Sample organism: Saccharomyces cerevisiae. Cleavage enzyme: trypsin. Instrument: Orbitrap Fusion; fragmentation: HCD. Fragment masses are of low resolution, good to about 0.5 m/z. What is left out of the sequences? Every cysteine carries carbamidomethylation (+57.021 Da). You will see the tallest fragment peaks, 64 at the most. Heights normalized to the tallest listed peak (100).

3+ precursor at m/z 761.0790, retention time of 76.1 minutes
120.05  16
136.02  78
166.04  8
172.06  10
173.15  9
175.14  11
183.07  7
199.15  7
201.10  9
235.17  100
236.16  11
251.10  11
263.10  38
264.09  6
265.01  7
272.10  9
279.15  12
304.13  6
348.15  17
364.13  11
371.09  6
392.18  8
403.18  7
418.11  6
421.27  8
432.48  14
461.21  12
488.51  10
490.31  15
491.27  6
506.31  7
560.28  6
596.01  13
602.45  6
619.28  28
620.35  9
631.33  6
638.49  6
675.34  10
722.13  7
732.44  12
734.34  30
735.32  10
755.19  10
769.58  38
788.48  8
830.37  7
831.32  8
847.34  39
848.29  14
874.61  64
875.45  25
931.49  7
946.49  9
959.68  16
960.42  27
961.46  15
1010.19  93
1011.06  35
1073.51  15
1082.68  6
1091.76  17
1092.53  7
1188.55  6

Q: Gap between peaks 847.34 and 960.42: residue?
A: The observed gap, 113.08, agrees with the residue mass of leucine or isoleucine (L/I), 113.08.

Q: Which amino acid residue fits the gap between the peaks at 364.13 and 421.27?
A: The gap equals 57.14 and corresponds to glycine (G), which has a residue mass of 57.02.

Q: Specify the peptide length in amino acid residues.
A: It contains 19 residues.

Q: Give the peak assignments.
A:
  175.14 y1 +R
  304.13 y2 +E
  490.31 y3 +W
  619.28 y4 +E
  734.34 y5 +D
  847.34 y6 +L
  960.42 y7 +L
  1073.51 y8 +I
  1188.55 y9 +D
  769.58 y12 2+ +HIV
  874.61 y14 2+ +PI
  931.49 y15 2+ +I
  959.68 y16 2+ +G
  1010.19 y17 2+ +T
  1091.76 y18 2+ +Y
  263.10 b2 +VY
  364.13 b3 +T
  421.27 b4 +G
  631.33 b6 +IP
  830.37 y6-NH3
  1082.68 y18-H2O 2+
  403.18 b4-H2O
  596.01 b11-H2O 2+
  235.17 a2
  506.31 a5
  755.19 parent-H2O 3+
  136.02 immonium Y
  491.27 y3 isotope
  620.35 y4 isotope
  735.32 y5 isotope
  848.29 y6 isotope
  961.46 y7 isotope

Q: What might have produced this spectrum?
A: VYTGIPIHIVDILLDEWER (high)

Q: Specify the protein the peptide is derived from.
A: Ribosomal RNA-processing protein 1 (RRP1, P35178), residues 165 to 183.

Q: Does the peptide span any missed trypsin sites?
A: No missed sites.

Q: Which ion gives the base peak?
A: The ion a2 gives the peak at m/z 235.17; it corresponds to the first 2 residues (VY), charge 1+, minus CO.

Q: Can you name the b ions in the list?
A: b2, b3, b4 and b6.